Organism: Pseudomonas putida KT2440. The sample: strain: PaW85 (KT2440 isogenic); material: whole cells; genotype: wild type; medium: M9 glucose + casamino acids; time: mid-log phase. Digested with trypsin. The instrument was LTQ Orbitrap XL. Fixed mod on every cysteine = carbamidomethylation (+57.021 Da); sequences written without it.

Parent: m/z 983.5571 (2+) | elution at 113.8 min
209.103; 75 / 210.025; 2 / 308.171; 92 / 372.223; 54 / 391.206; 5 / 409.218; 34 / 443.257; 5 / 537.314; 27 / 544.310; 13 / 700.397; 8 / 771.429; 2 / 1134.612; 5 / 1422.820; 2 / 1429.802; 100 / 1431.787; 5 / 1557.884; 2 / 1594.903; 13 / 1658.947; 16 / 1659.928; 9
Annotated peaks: 372.223 = y4; 443.257 = y5 +A; 544.310 = y6 +T; 700.397 = y8 +GV; 771.429 = y9 +A; 1134.612 = y12 +SYI; 1429.802 = y15 +PVV; 1557.884 = y16 +K; 1658.947 = y17 +T; 209.103 = b2 +AH; 308.171 = b3 +V; 409.218 = b4 +T; 537.314 = b5 +K; 1594.903 = b16; 391.206 = b4-18
Potential peptides: {"AHVTKPVVSYIAGVTAPAGK": 0.99}
Modified residues: none; Monoisotopic mass: 1965.1047 Da; Precursor mass error: -2.6 ppm; Explained intensity: 96%; Backbone bonds with an ion: 10 of 19; Measured neutral mass: 1965.100 Da; Residues whose order the peaks leave open: A1-H2, P6-V8, S9-I11, G13-V14, P17-K20